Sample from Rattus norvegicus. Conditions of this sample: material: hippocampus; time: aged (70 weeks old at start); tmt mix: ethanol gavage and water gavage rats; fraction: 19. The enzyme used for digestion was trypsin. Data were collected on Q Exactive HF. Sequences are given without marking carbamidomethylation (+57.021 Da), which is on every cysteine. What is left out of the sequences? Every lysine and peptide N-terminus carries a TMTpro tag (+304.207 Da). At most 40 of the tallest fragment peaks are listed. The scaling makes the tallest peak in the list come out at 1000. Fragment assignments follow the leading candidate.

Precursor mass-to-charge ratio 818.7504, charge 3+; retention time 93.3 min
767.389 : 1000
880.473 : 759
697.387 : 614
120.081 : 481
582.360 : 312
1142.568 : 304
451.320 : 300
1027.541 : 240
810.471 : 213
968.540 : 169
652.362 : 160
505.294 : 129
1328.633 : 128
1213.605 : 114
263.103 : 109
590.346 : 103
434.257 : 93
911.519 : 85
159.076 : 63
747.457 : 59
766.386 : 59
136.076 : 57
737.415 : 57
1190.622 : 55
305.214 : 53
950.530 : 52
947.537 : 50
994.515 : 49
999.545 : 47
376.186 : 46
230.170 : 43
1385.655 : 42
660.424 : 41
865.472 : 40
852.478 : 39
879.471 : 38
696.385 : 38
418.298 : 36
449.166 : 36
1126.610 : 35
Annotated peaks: {"451.320": "y1", "582.360": "y2", "697.387": "y3", "810.471": "y4", "911.519": "y5", "968.540": "y6", "1126.610": "y8", "434.257": "b1", "505.294": "b2", "652.362": "b3", "767.389": "b4", "880.473": "b5", "1027.541": "b6", "1142.568": "b7", "1213.605": "b8", "1328.633": "b9", "1385.655": "b10", "950.530": "y6-H2O", "852.478": "a5", "999.545": "a6", "159.076": "GT internal", "263.103": "FD internal", "376.186": "FDL internal", "449.166": "FDAD internal", "120.081": "immonium F", "305.214": "tag ion"}
Leading candidate: EAFDLFDADGTGTIDMK
Certainty: 99%
Modifications: only the fixed ones
Calculated monoisotopic mass: 2453.2281 Da
Explained intensity: 89%
Bonds covered: 16 of 16
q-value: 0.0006
Protein: Centrin 2 (Cetn2, G3V9W0)
Residues: 198-214
Taxon: Rattus norvegicus
Order not fixed by the main ion series: none